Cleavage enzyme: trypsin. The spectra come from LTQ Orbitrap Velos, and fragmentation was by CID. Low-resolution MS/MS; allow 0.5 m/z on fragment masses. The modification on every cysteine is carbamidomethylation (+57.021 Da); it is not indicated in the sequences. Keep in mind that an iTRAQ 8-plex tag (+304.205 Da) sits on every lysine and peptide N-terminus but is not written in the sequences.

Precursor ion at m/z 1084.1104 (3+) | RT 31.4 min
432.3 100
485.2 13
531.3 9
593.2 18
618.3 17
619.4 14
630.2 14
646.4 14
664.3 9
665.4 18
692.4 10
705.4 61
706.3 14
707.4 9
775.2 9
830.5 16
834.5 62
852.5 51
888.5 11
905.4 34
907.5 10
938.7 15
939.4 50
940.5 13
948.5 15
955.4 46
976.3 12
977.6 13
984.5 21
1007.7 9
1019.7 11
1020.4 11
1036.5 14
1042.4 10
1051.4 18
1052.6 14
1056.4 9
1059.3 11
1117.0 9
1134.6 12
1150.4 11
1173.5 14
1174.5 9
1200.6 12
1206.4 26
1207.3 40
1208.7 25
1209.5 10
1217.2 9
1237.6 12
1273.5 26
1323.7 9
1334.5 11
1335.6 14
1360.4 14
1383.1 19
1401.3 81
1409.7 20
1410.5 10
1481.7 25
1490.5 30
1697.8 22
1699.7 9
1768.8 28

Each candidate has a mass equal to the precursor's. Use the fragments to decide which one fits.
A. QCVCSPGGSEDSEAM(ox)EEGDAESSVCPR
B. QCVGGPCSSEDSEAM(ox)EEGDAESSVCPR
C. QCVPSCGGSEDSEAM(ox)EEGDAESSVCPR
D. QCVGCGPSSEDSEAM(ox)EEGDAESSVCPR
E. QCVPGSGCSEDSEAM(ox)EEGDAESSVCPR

A fits best.

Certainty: firm, 99%
Interpreted peaks:
y3 432.3
y4 531.3
y5 618.3
y6 705.4
y7 834.5
y8 905.4
y9 1020.4
y11 1206.4
y12 1335.6
y18^2 1007.7
y26^2 1409.7
b2 593.2
b3 692.4
b4 852.5
b5 939.4
b6 1036.5
b9 1237.6
b11 1481.7
b13 1697.8
b14 1768.8
b19^2 1173.5
b21^2 1273.5
b25^2 1490.5
b24-H2O^2 1401.3
y6 M+1 706.3
b5 M+1 940.5